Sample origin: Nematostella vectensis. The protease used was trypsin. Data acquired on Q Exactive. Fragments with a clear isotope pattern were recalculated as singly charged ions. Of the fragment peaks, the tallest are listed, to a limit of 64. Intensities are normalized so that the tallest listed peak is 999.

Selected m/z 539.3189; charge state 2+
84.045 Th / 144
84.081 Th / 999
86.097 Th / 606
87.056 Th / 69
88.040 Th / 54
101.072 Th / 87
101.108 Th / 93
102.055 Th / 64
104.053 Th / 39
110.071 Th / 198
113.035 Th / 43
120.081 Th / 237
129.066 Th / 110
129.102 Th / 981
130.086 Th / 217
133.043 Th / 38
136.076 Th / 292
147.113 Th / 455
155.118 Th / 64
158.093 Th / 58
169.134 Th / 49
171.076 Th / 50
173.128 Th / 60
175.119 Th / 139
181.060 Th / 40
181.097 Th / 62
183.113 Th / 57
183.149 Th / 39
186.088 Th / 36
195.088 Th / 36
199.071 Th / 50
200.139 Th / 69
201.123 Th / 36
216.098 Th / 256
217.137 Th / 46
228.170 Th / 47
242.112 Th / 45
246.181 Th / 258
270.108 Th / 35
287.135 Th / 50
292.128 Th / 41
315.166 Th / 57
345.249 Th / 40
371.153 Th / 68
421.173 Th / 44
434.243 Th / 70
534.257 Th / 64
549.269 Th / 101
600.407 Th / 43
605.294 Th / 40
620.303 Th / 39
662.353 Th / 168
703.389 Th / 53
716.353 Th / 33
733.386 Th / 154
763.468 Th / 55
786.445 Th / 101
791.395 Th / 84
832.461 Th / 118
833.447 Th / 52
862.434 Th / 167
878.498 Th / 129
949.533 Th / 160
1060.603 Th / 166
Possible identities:
1. KADYAALVVK (confidence 99%)
Modifications: none
Molecular formula: C50H84N12O14
Calculated monoisotopic mass: 1076.6230 Da
Error: +0.2 ppm
Intensity explained: 61%
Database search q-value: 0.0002
Measured neutral mass: 1076.623 Da
Stretches of unproven order: none
Interpreted peaks:
84.081  immonium K-NH3
129.102  y1-H2O
86.097  immonium L/I
147.113  y1
136.076  immonium Y
246.181  y2
130.086  y1-NH3
949.533  y9
733.386  b7
878.498  y8
832.461  b8
549.269  b5
101.108  a1
200.139  b2
183.113  b2-NH3
315.166  b3
763.468  y7
88.040  immonium D
228.170  y2-H2O
421.173  int(ADYA)
600.407  y6
345.249  y3
620.303  b6